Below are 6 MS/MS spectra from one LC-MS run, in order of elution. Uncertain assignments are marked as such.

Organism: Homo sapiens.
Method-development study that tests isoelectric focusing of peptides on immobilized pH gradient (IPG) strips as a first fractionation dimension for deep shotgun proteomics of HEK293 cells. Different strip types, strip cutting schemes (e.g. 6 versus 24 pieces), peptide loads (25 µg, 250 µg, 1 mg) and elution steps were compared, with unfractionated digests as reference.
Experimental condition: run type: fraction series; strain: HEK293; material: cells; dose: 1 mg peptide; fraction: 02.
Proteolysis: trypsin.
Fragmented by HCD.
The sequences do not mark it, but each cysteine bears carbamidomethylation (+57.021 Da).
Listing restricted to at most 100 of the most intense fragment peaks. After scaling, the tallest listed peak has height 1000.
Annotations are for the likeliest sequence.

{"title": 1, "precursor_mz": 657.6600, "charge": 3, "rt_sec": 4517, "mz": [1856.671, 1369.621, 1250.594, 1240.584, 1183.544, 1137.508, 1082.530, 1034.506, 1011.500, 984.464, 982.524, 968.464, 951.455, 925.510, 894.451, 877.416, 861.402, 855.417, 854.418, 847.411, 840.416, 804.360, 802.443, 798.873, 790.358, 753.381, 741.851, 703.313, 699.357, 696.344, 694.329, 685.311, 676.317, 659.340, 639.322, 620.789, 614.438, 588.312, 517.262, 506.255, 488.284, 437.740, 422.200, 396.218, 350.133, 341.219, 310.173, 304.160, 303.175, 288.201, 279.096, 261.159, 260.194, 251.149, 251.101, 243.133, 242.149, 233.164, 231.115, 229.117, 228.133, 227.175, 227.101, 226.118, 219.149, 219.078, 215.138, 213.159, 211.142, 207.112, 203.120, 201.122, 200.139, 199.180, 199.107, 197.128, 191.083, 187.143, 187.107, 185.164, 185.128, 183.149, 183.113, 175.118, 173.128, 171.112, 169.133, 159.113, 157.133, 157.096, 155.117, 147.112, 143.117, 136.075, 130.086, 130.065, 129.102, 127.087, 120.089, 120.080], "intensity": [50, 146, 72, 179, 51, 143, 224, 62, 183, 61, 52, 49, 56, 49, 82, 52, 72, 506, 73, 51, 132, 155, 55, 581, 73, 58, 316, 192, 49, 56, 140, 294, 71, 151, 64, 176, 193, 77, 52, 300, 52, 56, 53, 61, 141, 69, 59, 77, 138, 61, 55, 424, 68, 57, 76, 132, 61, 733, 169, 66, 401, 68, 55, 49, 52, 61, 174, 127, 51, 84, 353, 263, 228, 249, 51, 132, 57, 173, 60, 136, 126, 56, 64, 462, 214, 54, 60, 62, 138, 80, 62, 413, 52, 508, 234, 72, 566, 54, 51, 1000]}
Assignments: 120.080: immonium F; 129.102: y1-H2O; 130.086: y1-NH3; 136.075: immonium Y; 147.112: y1; 199.107: y3^2; 199.180: internal LI-CO; 200.139: internal IN-CO; 201.122: internal DI-CO; 215.138: internal LE-CO; 227.175: internal LI; 228.133: internal IN; 229.117: internal DI; 233.164: a2; 243.133: internal LE; 251.101: internal SY; 261.159: b2; 310.173: y2; 341.219: internal LIN; 488.284: b4; 506.255: y8^2; 620.789: y11^2; 676.317: y12-H2O^2; 685.311: y12^2; 741.851: y13^2; 790.358: y14-NH3^2; 798.873: y14^2; 855.417: y15^2; 1011.500: y8; 1183.544: y10; 1240.584: y11; 1369.621: y12
Interpretation: FLINLEGGDIREESSYK at M+1 (90%)
Modifications: none
From protein: Isoleucine--tRNA ligase, mitochondrial (IARS2, Q9NSE4)
Position in protein: 960-976

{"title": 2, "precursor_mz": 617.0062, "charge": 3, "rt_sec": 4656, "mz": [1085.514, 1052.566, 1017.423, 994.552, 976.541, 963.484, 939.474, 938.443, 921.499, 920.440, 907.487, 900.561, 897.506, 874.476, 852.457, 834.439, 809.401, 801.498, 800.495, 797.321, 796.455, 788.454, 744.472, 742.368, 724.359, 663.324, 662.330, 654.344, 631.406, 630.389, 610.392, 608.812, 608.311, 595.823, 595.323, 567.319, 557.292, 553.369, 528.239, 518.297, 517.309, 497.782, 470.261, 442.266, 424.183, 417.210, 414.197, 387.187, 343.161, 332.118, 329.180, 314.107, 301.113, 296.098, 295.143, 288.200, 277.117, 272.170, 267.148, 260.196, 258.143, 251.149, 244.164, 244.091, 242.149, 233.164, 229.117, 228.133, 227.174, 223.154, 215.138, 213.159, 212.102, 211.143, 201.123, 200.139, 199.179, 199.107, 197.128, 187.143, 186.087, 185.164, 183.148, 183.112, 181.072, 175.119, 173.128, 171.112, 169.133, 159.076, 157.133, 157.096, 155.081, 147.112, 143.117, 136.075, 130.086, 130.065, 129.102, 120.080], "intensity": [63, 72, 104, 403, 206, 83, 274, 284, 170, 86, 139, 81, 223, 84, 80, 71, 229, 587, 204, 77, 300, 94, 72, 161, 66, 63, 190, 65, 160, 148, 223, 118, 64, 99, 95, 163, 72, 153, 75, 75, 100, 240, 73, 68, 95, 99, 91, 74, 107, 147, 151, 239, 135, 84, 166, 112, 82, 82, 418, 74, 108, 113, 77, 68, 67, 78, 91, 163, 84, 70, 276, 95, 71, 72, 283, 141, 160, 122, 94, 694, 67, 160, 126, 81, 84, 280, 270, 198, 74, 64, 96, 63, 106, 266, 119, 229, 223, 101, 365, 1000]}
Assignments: 129.102: y1-H2O; 130.086: y1-NH3; 147.112: y1; 187.143: a2; 197.128: b2-H2O; 215.138: b2; 244.091: internal GEG; 301.113: internal N(+0.98)GQ; 329.180: b3; 343.161: internal NIN(+0.98); 414.197: internal IN(+0.98)GQ; 442.266: b4; 497.782: y10^2; 553.369: y5; 557.292: b5; 610.392: y6; 724.359: b7-H2O; 742.368: b7; 796.455: y8; 874.476: y17^2; 897.506: y9; 976.541: y10-H2O; 994.552: y10
Interpretation: TLNIN(+0.98)GQIPTGEGPPLVK (95%)
Modifications: deamidation on N5
From protein: Protein 4.1 (EPB41, P11171)
Position in protein: 716-733

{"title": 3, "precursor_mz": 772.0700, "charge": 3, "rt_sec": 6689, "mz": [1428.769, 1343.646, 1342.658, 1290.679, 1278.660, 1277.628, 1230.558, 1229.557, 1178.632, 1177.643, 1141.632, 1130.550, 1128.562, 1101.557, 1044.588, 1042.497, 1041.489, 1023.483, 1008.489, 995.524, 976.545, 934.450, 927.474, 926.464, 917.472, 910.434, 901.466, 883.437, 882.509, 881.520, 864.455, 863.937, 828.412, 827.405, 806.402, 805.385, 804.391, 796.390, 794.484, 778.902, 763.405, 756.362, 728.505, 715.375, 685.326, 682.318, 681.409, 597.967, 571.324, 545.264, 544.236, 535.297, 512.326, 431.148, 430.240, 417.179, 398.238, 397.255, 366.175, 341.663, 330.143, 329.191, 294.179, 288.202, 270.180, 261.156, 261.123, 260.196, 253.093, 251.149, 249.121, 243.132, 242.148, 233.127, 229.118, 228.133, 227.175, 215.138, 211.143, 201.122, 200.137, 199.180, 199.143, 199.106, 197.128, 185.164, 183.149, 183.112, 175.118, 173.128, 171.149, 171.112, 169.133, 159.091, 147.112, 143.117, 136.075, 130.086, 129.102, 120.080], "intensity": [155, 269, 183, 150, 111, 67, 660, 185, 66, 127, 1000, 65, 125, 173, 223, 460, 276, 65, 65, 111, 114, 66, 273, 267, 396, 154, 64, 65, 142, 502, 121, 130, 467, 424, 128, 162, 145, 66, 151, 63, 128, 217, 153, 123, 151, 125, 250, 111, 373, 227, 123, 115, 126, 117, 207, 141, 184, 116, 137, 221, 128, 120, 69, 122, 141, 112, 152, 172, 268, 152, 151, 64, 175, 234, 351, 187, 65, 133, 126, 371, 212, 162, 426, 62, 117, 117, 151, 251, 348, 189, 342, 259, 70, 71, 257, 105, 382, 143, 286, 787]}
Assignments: 129.102: y1-H2O; 130.086: y1-NH3; 136.075: immonium Y; 147.112: y1; 201.122: a2; 229.118: b2; 260.196: y2; 397.255: y3; 398.238: internal LGNL; 431.148: internal SNND; 571.324: y10^2; 681.409: y6; 794.484: y7; 881.520: y8; 1041.489: b10-H2O; 1042.497: b10-H2O isotope; 1044.588: y9; 1141.632: y10; 1428.769: y13
Interpretation: LDLSNNDISSLPYSLGNLHLK at M+1 (80%) / anything else (20%)

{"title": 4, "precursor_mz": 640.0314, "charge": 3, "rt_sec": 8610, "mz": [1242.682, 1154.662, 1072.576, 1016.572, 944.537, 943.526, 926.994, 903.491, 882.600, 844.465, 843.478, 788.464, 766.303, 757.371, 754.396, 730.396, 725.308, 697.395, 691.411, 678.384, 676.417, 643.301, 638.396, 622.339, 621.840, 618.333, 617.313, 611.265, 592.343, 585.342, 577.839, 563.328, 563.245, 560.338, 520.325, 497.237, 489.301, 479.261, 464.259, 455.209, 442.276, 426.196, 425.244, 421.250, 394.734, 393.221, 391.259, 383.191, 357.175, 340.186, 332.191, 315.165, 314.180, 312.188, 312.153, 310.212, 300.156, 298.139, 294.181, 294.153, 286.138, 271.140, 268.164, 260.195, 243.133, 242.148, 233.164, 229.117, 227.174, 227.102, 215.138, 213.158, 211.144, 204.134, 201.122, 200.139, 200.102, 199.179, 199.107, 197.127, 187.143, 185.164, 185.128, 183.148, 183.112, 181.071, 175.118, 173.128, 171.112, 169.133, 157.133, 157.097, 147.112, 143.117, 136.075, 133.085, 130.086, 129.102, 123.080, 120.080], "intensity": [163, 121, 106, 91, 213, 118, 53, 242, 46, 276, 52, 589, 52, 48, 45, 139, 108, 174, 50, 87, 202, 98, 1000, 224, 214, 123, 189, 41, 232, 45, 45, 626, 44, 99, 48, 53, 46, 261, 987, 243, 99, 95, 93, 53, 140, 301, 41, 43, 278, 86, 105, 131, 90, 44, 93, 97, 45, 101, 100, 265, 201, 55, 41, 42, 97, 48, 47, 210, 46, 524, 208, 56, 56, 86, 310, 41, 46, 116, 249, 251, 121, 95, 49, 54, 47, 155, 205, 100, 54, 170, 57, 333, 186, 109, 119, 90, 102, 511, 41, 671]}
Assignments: 120.080: immonium F; 129.102: y1-H2O; 130.086: y1-NH3; 147.112: y1; 181.071: b1; 204.134: y2; 294.153: b2; 310.212: internal VLP; 312.153: internal DPV; 314.180: y3-H2O; 315.165: y3-NH3; 332.191: y3; 340.186: internal LPE; 393.221: b3; 394.734: y7^2; 455.209: internal PEID; 464.259: b4; 479.261: y4; 563.328: b5; 585.342: internal PVLFQ; 592.343: y5; 621.840: y11^2; 622.339: y11^2 isotope; 676.417: b6; 678.384: y12^2; 691.411: y6; 788.464: y7; 903.491: y8; 1016.572: y9; 1242.682: y11
Interpretation: (+43.01)-HIVAVLPEIDPVLFQGK (99%)
Modifications: carbamylation on the N-terminus
From protein: N-acetyl-D-glucosamine kinase (NAGK, Q9UJ70)
Position in protein: 245-261
Apparently also in the isolation window: GVEITGFPEAQALGLEVFHAGTALK, charge 4, m/z 639.59; its peaks: 157.097: b2; 260.195: y2; 286.138: b3; 489.301: y5; 560.338: y6; 697.395: y7; 844.465: y8; 943.526: y9; 1072.576: y10

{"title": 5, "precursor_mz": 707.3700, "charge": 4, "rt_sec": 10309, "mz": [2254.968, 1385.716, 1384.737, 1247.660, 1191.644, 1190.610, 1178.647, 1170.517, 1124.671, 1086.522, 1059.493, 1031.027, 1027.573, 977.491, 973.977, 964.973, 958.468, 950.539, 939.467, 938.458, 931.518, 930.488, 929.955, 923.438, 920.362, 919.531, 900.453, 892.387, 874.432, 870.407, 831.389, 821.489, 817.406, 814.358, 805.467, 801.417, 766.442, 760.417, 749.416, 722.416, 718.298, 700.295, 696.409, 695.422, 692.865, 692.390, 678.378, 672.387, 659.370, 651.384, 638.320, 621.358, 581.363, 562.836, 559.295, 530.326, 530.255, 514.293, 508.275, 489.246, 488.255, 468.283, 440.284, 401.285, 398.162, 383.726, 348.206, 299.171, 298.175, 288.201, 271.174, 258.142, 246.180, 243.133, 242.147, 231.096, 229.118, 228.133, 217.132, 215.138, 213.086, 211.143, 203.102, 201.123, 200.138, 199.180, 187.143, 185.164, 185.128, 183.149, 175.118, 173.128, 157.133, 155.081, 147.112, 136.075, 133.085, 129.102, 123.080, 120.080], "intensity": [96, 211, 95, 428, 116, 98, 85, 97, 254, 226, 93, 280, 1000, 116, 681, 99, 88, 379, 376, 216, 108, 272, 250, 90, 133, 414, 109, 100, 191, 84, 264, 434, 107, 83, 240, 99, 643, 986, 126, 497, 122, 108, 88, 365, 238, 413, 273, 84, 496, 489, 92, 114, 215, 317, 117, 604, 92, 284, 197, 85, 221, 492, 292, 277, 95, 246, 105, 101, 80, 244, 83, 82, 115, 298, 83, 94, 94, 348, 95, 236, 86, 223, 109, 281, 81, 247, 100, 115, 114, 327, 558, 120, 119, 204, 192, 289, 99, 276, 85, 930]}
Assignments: 120.080: immonium F; 136.075: immonium Y; 155.081: internal PG; 157.133: internal AL-CO; 173.128: internal LS-CO; 175.118: y1; 183.149: a2; 185.128: internal AL; 187.143: internal IT-CO; 200.138: internal LN-CO; 201.123: internal LS; 203.102: internal TE-CO; 211.143: b2; 213.086: internal TE-H2O; 215.138: internal IT; 228.133: internal LN; 231.096: internal TE; 243.133: internal EL; 258.142: internal LSG; 271.174: y2-NH3; 288.201: y2; 298.175: b3; 299.171: internal LNA; 401.285: y3; 440.284: a5; 468.283: b5; 514.293: y9^2; 530.326: y4; 581.363: b6; 659.370: y5; 678.378: b7-NH3; 692.865: y12^2; 749.416: b8-NH3; 760.417: y6; 766.442: b8; 874.432: y15^2; 929.955: y16-NH3^2; 938.458: y16^2; 939.467: b18-H2O^2; 964.973: y17-H2O^2; 973.977: y17^2; 1027.573: y9; 1247.660: y11
Interpretation: PLSGLLNALAQDTFHGYPGITEELLR at M+1 (75%) / PLSGLLNALAQ(+0.98)DTFHGYPGITEELLR (15%)
From protein: COMM domain-containing protein 1 (COMMD1, Q8N668)
Position in protein: 11-36

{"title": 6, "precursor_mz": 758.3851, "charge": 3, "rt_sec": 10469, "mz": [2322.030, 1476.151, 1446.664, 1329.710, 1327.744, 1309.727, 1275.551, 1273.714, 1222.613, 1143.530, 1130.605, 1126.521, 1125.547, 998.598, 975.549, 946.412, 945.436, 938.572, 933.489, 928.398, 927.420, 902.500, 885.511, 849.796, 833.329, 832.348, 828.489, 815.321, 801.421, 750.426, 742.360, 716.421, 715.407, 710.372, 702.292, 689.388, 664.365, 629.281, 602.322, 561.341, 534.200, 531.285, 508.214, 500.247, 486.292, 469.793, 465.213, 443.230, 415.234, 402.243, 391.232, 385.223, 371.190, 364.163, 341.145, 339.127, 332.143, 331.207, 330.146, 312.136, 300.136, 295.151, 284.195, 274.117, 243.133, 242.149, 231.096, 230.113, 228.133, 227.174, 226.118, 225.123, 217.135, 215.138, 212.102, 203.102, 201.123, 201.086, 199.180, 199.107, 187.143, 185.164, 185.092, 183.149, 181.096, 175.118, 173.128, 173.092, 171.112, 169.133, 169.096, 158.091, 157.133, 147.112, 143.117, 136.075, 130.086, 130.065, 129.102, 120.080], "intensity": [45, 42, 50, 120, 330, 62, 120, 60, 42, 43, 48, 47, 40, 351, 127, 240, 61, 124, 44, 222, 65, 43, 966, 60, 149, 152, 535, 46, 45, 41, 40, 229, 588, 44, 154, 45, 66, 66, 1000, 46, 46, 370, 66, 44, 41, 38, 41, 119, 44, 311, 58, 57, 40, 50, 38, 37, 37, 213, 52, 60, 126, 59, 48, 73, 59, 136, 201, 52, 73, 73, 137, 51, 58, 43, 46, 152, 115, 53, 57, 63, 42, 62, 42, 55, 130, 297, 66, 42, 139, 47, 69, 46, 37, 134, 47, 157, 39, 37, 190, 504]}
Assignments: 143.117: internal IG-CO; 158.091: y1-NH3; 169.096: internal PA; 171.112: internal IG; 173.092: internal AE-CO; 175.118: y1; 181.096: internal PT-H2O; 199.107: internal PT; 199.180: internal LL-CO; 201.086: internal AE; 203.102: a2; 227.174: internal LL; 228.133: internal AGV; 231.096: b2; 284.195: internal IGL; 300.136: internal PAM; 312.136: internal PTM-H2O; 330.146: internal PTM; 331.207: y3; 332.143: b3; 402.243: y4; 415.234: internal MIGL; 443.230: internal MLPT; 500.247: internal PTMIG; 531.285: y5; 534.200: b5; 602.322: y6; 664.365: y13^2; 702.292: b7; 715.407: y7; 815.321: b8-H2O; 828.489: y8; 833.329: b8; 885.511: y9; 928.398: b9-H2O; 946.412: b9; 998.598: y10; 1275.551: b12; 1309.727: y13-H2O; 1327.744: y13
Interpretation: TQ(+0.98)TSDPAMLPTMIGLLAEAGVR (99%)
Modifications: deamidation on Q2
From protein: D-3-phosphoglycerate dehydrogenase (PHGDH, O43175)
Position in protein: 470-491